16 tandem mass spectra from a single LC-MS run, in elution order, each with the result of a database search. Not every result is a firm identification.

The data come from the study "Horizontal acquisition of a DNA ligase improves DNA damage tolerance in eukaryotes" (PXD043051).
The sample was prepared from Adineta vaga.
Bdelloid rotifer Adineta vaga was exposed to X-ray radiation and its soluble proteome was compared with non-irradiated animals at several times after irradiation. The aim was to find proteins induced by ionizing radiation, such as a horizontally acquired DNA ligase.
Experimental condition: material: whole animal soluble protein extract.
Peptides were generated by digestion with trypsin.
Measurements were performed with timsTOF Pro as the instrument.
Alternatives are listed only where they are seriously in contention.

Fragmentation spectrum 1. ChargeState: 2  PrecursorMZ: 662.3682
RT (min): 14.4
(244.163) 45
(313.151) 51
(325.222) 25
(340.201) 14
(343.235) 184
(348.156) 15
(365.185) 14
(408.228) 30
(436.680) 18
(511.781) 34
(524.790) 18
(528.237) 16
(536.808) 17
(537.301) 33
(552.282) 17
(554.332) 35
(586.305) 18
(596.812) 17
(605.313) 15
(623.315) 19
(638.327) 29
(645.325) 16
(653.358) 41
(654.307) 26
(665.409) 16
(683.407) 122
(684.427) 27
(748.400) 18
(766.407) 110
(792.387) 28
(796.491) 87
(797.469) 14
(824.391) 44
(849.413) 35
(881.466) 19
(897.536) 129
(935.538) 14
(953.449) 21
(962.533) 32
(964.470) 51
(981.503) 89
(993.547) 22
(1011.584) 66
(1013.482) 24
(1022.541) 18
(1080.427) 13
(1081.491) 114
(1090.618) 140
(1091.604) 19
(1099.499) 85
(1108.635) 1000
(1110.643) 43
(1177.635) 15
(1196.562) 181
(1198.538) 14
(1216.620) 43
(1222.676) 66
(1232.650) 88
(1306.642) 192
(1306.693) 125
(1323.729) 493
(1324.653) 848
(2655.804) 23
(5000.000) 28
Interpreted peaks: y3 at 343.235, y6 at 683.407, y7 at 796.491, y8 at 897.536, y9 at 1011.584, y10 at 1108.635, y11 at 1222.676, b3 at 313.151, b5 at 528.237, b9 at 981.503, b11 at 1177.635, y3-H2O at 325.222, y5-H2O at 537.301, y10-H2O at 1090.618, y10-NH3 at 1091.604, b6-H2O at 623.315, b9-NH3 at 964.470, p-H2O²⁺ at 653.358, p at 1323.729, internal-PNTIK at 554.332
Sequence: TNPNTIKPDPVK, almost certain, 99%
Elemental formula: C58H98N16O19
Mass error: +1.8 ppm
Precursor neutral mass: 1322.722 Da

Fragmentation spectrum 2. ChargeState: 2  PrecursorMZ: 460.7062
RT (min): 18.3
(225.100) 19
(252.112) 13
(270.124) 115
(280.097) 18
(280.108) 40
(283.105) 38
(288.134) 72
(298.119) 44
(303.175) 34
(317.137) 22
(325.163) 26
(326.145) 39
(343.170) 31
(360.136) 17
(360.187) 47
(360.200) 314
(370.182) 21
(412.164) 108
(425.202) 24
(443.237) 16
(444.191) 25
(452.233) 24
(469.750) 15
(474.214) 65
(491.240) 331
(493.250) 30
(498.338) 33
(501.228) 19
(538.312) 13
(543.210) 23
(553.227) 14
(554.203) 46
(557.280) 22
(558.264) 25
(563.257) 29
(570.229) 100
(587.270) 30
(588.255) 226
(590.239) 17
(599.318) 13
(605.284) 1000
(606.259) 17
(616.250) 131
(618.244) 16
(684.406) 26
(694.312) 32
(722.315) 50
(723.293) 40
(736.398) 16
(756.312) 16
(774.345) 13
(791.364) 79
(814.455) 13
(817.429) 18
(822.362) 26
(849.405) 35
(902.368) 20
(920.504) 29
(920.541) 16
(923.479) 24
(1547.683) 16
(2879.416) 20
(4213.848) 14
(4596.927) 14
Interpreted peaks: y2 at 303.175, y3 at 360.200, y4 at 491.240, y5 at 605.284, y6 at 791.364, y3-NH3 at 343.170, y4-NH3 at 474.214, y5-NH3 at 588.255, b2-H2O at 298.119, b3-H2O at 412.164, a2 at 288.134
Sequence: EWNMGQR, almost certain, 99%
Elemental formula: C38H57N13O12S
Mass error: +0.9 ppm
Precursor neutral mass: 919.398 Da

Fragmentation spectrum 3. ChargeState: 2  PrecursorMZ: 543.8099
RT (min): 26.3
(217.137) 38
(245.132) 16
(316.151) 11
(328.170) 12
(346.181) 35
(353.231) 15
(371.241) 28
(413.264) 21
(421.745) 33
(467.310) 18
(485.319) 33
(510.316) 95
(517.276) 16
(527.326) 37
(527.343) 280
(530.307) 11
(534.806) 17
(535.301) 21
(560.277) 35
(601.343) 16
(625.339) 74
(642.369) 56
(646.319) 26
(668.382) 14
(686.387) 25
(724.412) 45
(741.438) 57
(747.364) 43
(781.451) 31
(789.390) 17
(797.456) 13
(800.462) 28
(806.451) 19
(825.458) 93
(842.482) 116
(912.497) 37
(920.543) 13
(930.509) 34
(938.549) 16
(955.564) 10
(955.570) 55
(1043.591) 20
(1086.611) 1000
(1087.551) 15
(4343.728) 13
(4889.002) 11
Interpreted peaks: y4 at 527.343, y5 at 642.369, y6 at 741.438, y7 at 842.482, y7²⁺ at 421.745, y8 at 955.570, b2 at 245.132, b3 at 346.181, b5 at 560.277, b8 at 912.497, y3-NH3 at 413.264, y4-NH3 at 510.316, y5-NH3 at 625.339, y6-NH3 at 724.412, y7-NH3 at 825.458, y8-NH3 at 938.549, b3-H2O at 328.170, a2 at 217.137, p-H2O²⁺ at 534.806, p-NH3²⁺ at 535.301, p at 1086.611, internal-TVD at 316.151, internal-PVR at 353.231
Sequence: MLTVDPVRR, almost certain, 99%
Elemental formula: C46H83N15O13S
Mass error: +3.4 ppm
Precursor neutral mass: 1085.605 Da

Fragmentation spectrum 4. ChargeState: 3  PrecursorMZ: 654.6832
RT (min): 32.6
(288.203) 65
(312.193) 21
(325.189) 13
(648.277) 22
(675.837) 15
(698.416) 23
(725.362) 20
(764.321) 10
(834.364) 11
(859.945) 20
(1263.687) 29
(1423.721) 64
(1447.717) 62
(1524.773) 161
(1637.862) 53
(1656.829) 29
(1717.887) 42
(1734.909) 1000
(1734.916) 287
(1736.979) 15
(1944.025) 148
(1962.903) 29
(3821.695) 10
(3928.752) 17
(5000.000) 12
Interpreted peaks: y2 at 288.203, y6 at 698.416, y11 at 1263.687, y12 at 1423.721, y13 at 1524.773, y14 at 1637.862, y15 at 1734.909, b3 at 325.189, y15-NH3 at 1717.887, b15-H2O at 1656.829, internal-PIT at 312.193
Sequence: QVPITC[Carbamidomethyl]NGHTRPVVDLR, highly likely, 90%
Elemental formula: C83H140N28O25S
Mass error: +0.6 ppm
Precursor neutral mass: 1961.028 Da

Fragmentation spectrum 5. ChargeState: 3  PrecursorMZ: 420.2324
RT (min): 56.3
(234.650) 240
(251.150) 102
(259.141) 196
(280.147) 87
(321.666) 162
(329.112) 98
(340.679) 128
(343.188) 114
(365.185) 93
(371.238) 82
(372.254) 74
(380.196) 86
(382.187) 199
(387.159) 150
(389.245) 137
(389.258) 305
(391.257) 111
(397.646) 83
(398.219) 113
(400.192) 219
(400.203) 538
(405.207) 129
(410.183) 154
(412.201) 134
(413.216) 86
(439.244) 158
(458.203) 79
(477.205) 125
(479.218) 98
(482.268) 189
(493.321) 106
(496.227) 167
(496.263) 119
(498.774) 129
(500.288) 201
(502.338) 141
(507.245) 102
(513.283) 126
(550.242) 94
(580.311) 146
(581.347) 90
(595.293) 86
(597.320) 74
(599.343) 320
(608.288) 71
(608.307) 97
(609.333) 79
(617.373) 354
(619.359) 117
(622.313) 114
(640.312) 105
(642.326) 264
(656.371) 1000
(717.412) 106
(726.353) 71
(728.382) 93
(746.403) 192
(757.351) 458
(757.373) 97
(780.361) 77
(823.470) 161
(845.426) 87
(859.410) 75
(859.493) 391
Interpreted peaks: y3 at 389.245, y4 at 502.338, y5 at 617.373, y6 at 746.403, y7 at 859.493, y8²⁺ at 498.774, b3 at 400.203, b4 at 513.283, b5 at 642.326, b5²⁺ at 321.666, b6 at 757.351, y2-NH3 at 259.141, y3-H2O at 371.238, y5-H2O at 599.343, y6-H2O at 728.382, b3-H2O at 382.187, internal-HLE at 380.196
Sequence: YVHLEDLLTR, almost certain, 99%
Elemental formula: C57H91N15O17
Mass error: +2.9 ppm
Precursor neutral mass: 1257.675 Da

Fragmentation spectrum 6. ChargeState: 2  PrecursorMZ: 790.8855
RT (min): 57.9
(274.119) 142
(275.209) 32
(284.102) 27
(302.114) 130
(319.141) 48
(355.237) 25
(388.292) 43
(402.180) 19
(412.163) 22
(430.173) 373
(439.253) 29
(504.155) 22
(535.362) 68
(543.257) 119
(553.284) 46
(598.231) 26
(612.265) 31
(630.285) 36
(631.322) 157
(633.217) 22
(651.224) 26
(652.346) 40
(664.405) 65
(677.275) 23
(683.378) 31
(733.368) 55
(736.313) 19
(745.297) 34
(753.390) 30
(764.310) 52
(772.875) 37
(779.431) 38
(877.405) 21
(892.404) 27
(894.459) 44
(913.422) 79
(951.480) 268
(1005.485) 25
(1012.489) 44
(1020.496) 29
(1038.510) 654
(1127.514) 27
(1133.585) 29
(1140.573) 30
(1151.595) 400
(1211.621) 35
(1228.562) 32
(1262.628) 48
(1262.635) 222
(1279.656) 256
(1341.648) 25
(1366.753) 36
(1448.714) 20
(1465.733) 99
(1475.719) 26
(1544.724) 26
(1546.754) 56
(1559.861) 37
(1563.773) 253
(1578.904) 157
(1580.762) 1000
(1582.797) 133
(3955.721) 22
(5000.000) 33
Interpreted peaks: y2 at 275.209, y3 at 388.292, y4 at 535.362, y5 at 664.405, y6 at 779.431, y7 at 894.459, y8 at 951.480, y9 at 1038.510, y10 at 1151.595, y11 at 1279.656, y12 at 1465.733, y12²⁺ at 733.368, b2 at 302.114, b3 at 430.173, b4 at 543.257, b5 at 630.285, y9-H2O at 1020.496, y10-H2O at 1133.585, y11-NH3 at 1262.628, y11-H2O²⁺ at 631.322, y12-NH3 at 1448.714, b2-H2O at 284.102, b3-H2O at 412.163, a2 at 274.119, a3 at 402.180, p at 1580.762
Sequence: DWQLSGDDEFLKK, almost certain, 99%
Elemental formula: C71H105N17O24
Mass error: +2.9 ppm
Precursor neutral mass: 1579.756 Da

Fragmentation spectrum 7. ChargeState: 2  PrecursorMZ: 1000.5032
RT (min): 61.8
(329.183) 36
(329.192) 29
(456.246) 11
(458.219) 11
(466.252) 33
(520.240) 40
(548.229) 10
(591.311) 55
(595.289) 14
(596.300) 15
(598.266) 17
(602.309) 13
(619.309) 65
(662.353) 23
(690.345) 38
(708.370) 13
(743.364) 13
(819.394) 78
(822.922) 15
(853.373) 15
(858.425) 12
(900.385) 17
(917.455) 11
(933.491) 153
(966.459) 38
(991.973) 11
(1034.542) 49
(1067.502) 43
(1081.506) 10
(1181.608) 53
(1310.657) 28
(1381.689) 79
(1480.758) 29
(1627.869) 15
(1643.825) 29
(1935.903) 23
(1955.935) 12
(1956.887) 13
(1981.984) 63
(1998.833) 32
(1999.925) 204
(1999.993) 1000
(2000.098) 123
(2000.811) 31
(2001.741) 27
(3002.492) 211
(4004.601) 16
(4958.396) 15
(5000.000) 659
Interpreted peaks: y4 at 466.252, y5 at 595.289, y6 at 708.370, y8 at 933.491, y9 at 1034.542, y10 at 1181.608, y10²⁺ at 591.311, y11 at 1310.657, y12 at 1381.689, y13 at 1480.758, y14 at 1643.825, b5 at 520.240, b6 at 619.309, b7 at 690.345, b8 at 819.394, b9 at 966.459, b10 at 1067.502, a7 at 662.353, p-NH3²⁺ at 991.973, p at 1999.993
Sequence: GEGIYVAEFTPQIEGPHR, almost certain, 99%
Elemental formula: C90H134N24O28
Mass error: +6.0 ppm
Precursor neutral mass: 1998.992 Da

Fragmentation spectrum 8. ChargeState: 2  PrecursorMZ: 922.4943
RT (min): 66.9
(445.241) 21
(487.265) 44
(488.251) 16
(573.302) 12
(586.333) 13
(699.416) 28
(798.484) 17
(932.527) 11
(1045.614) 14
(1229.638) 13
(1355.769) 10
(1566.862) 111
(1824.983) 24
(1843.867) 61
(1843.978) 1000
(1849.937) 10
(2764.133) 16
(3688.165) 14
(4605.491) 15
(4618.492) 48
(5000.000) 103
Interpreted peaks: y4 at 487.265, y5 at 586.333, y6 at 699.416, y7 at 798.484, y13 at 1566.862, b4 at 488.251, p at 1843.978
Sequence: YNPLKDEWVLVSPQR, highly likely, 90%
Elemental formula: C85H130N22O24
Mass error: +6.1 ppm
Precursor neutral mass: 1842.974 Da

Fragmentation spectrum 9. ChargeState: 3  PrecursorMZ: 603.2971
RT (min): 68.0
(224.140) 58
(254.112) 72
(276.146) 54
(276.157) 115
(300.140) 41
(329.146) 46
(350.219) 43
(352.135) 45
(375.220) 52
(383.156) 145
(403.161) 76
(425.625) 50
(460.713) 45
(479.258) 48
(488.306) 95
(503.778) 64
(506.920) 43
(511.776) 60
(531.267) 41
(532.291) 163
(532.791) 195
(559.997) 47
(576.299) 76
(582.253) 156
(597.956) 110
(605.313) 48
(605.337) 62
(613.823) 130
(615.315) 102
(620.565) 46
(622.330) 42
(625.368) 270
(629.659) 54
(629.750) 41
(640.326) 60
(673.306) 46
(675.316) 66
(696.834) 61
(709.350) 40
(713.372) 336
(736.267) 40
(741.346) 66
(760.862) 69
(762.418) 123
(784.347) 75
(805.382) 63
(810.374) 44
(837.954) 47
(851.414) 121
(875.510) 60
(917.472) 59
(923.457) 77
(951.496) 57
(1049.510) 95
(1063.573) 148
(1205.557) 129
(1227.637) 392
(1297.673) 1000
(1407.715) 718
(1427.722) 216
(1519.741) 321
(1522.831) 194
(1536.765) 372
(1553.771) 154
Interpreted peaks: y2 at 276.157, y3 at 375.220, y4 at 488.306, y5 at 625.368, y6 at 762.418, y7 at 875.510, y8²⁺ at 503.778, y9 at 1063.573, y9²⁺ at 532.291, y10²⁺ at 613.823, y11 at 1297.673, y12²⁺ at 713.372, b3 at 254.112, b4 at 383.156, b6 at 582.253, y10-NH3²⁺ at 605.313, y11-H2O²⁺ at 640.326, y12-H2O at 1407.715, y13-H2O at 1536.765, internal-AEQ at 329.146, internal-HLV at 350.219, internal-YGM at 352.135, internal-HLVE at 479.258, y9²⁺ isotope at 532.791
Sequence: [Gln->pyro-Glu]-QAAEQAYGMLHHLVEK, almost certain, 99%
Elemental formula: C80H122N22O24S
Mass error: -1.6 ppm
Precursor neutral mass: 1806.869 Da

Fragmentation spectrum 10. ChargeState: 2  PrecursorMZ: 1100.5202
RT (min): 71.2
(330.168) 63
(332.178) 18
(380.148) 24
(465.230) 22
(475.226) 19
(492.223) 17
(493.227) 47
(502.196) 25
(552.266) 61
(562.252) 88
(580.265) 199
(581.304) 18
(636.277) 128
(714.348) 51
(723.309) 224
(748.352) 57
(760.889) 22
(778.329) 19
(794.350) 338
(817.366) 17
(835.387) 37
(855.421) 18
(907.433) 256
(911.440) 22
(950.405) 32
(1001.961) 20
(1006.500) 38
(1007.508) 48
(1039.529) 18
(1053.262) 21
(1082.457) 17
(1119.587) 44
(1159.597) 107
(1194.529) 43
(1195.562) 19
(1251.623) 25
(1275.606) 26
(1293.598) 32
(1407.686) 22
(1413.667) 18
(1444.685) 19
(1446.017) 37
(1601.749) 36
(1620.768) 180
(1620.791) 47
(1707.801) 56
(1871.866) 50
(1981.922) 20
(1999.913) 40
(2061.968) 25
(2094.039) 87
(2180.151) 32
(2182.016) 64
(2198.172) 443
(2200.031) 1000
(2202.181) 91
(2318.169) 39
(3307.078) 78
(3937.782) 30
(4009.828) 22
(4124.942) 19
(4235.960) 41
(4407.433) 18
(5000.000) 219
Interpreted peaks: y4 at 492.223, y6 at 636.277, y7 at 723.309, y8 at 794.350, y9 at 907.433, y10 at 1006.500, y11 at 1119.587, y19 at 1999.913, b3 at 330.168, b11 at 1194.529, b12 at 1293.598, y19-H2O at 1981.922, b7-H2O at 714.348, b12-H2O at 1275.606, p at 2200.031, internal-DM[Oxidation]LV at 475.226
Sequence: SIEFSPASDM[Oxidation]LVIASGSC[Carbamidomethyl]QGK, about even, 50%; or SIEFSP[Oxidation]ASDMLVIASGSC[Carbamidomethyl]QGK, less likely, 35%
Same sequence; the site is what is uncertain.
Precursor neutral mass: 2199.026 Da

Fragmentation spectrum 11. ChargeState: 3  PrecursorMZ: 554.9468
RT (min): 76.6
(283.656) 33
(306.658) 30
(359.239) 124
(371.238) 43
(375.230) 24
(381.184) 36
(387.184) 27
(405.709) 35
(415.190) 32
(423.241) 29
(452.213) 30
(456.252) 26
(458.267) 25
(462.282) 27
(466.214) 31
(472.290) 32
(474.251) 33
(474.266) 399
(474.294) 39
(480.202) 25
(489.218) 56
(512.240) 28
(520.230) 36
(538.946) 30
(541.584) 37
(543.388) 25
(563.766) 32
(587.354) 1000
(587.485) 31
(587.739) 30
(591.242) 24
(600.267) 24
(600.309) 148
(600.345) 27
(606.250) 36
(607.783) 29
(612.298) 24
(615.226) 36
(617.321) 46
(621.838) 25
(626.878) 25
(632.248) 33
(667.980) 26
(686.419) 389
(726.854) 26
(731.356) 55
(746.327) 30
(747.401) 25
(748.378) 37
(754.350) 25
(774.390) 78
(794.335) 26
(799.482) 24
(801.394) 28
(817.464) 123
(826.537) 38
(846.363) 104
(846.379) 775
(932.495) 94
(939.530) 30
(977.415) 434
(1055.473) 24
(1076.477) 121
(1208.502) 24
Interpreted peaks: y3 at 359.239, y4 at 474.266, y5 at 587.354, y6 at 686.419, y7 at 817.464, y8 at 932.495, b3 at 371.238, b5 at 600.309, b6 at 731.356, b7 at 846.379, b8 at 977.415, b8²⁺ at 489.218, b9 at 1076.477, y4-H2O at 456.252, b8-H2O²⁺ at 480.202
Sequence: TLRNDMDMVLDALR, almost certain, 99%
Elemental formula: C68H119N21O23S2
Mass error: -2.6 ppm
Precursor neutral mass: 1661.819 Da

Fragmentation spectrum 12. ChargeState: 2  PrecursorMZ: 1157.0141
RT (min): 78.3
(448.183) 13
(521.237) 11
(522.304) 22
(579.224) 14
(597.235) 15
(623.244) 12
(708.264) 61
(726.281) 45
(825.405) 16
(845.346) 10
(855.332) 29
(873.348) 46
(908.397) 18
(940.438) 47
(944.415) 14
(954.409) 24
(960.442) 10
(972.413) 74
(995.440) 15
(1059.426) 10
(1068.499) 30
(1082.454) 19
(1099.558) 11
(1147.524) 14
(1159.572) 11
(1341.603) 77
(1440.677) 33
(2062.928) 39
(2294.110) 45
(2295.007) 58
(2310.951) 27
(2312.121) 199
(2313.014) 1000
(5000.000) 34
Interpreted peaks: y4 at 522.304, y7 at 825.405, y8 at 940.438, y9 at 1068.499, y11 at 1341.603, y12 at 1440.677, y18 at 2062.928, b6 at 597.235, b7 at 726.281, b8 at 873.348, b9 at 972.413, b5-H2O at 448.183, b6-H2O at 579.224, b7-H2O at 708.264, b8-H2O at 855.332, b9-H2O at 954.409, a8 at 845.346, a9 at 944.415, p at 2313.014
Sequence: SYGSAMEFVWSQDSSEYAIR, highly likely, 90%
Elemental formula: C102H145N25O35S
Mass error: +3.5 ppm
Precursor neutral mass: 2312.014 Da

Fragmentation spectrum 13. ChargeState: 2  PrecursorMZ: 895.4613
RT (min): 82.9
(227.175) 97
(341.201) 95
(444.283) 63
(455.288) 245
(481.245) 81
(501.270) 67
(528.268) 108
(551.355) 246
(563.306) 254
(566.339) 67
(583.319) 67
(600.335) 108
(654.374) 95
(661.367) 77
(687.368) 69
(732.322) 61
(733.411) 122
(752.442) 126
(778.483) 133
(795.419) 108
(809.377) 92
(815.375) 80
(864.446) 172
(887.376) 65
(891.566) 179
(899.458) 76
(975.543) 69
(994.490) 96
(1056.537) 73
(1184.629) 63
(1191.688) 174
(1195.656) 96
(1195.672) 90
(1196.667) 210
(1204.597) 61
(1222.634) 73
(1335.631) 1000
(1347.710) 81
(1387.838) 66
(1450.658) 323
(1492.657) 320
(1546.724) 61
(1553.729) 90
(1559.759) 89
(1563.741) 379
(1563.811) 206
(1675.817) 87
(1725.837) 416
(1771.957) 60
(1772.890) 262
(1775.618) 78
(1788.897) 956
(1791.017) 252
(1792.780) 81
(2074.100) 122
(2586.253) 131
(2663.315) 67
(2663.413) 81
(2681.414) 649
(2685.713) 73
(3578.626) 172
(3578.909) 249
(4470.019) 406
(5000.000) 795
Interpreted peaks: y5 at 563.306, y7 at 733.411, y8 at 864.446, y12 at 1335.631, y13 at 1450.658, y14 at 1563.741, b2 at 227.175, b4 at 455.288, b7 at 795.419, y14-NH3 at 1546.724
Sequence: LLIDPENMMAVSISEK, highly likely, 90%
Elemental formula: C77H132N18O26S2
Mass error: +4.4 ppm
Precursor neutral mass: 1788.908 Da

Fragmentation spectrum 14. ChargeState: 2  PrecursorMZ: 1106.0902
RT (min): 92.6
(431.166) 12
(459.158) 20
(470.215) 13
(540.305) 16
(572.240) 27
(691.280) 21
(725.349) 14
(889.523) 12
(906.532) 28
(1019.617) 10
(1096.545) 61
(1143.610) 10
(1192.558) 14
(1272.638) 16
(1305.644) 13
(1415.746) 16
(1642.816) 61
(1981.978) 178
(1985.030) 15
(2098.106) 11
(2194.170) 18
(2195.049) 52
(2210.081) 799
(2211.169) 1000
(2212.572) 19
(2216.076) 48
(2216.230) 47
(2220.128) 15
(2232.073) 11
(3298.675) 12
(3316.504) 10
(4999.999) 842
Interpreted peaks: y12 at 1192.558, y13 at 1305.644, y21 at 2098.106, b5 at 540.305, b9 at 906.532, b10 at 1019.617, p at 2211.169
Sequence: LPLESPVAVIGDASGSMEVAIR, about even, 60%
Precursor neutral mass: 2210.166 Da

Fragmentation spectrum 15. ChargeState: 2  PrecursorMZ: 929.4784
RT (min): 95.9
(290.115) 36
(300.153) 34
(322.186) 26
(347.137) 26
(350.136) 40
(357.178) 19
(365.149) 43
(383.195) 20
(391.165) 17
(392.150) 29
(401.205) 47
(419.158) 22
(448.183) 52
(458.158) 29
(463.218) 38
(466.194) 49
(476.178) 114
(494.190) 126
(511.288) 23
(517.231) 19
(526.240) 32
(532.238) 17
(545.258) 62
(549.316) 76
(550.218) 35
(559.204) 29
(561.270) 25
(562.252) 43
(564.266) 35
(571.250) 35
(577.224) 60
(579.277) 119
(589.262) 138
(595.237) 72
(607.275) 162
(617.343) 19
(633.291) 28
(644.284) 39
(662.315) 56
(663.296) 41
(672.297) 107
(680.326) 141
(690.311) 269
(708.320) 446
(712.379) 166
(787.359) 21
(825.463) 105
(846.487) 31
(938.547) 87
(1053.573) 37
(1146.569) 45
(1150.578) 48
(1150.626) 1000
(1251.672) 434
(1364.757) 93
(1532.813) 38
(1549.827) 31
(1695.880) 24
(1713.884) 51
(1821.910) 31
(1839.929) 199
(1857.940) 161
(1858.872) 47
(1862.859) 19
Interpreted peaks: y2 at 322.186, y4 at 549.316, y5 at 712.379, y6 at 825.463, y7 at 938.547, y8 at 1053.573, y9 at 1150.626, y10 at 1251.672, y11 at 1364.757, y14 at 1713.884, b4 at 365.149, b5 at 494.190, b6 at 607.275, b7 at 708.320, b11 at 1146.569, y13-H2O at 1532.813, y14-H2O at 1695.880, b3-H2O at 290.115, b4-H2O at 347.137, b5-H2O at 476.178, b6-H2O at 589.262, b7-H2O at 690.311, b8-H2O at 787.359, a5 at 466.194, a6 at 579.277, a7 at 680.326, p at 1857.940, internal-GEL at 300.153, internal-YGE at 350.136, internal-GELT at 401.205, internal-YGEL at 463.218
Sequence: GSYGELTPDLLYNLFR, almost certain, 99%
Elemental formula: C86H128N20O26
Mass error: +6.1 ppm
Precursor neutral mass: 1856.942 Da

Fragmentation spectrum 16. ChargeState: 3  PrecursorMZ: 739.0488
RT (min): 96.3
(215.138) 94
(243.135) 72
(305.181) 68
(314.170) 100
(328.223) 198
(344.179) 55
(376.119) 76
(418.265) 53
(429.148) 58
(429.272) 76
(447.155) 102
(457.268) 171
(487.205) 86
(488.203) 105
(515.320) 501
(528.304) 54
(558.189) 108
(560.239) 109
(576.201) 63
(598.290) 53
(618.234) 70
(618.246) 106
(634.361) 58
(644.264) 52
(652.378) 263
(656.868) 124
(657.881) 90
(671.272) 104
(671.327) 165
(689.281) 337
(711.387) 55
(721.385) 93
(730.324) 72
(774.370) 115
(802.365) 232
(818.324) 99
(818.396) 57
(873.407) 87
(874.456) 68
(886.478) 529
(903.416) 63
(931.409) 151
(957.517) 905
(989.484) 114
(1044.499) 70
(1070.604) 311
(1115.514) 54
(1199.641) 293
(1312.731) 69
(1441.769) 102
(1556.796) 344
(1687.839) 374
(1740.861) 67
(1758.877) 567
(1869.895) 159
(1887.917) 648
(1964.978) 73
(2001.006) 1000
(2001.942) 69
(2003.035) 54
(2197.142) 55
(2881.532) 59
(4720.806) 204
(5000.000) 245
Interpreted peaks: y3 at 305.181, y4 at 418.265, y5 at 515.320, y6 at 652.378, y8 at 886.478, y9 at 957.517, y10 at 1070.604, y11 at 1199.641, y12 at 1312.731, y12²⁺ at 656.868, y13 at 1441.769, y13²⁺ at 721.385, y14 at 1556.796, y15 at 1687.839, y16 at 1758.877, y17 at 1887.917, y18 at 2001.006, b2 at 215.138, b3 at 328.223, b4 at 457.268, b5 at 528.304, b7 at 774.370, b8 at 903.416, y6-H2O at 634.361, y16-H2O at 1740.861, y17-H2O at 1869.895, a4 at 429.272, internal-LE at 243.135, internal-LEA at 314.170, internal-MDE at 376.119, internal-EAMD at 447.155, internal-DELE at 487.205
Sequence: TLLEAMDELEIAFSHPLASK, almost certain, 99%
Elemental formula: C99H159N23O32S
Mass error: +0.2 ppm
Precursor neutral mass: 2214.125 Da